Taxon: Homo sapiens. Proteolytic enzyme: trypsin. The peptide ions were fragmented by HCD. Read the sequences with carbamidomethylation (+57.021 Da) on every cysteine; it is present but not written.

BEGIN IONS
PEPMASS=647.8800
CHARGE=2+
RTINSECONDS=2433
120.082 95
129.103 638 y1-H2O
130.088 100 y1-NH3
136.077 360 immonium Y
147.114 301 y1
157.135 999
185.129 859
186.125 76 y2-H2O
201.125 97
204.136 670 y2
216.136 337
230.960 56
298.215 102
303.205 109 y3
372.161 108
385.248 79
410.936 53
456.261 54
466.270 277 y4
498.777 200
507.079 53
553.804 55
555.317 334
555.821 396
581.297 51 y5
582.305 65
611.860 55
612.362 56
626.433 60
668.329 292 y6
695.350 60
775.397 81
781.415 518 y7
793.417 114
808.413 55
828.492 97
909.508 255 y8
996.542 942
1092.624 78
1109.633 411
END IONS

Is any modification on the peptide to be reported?
No, none.

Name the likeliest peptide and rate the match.
RTKKLSDYVGK
Est. probability: 99%
Other possibilities: none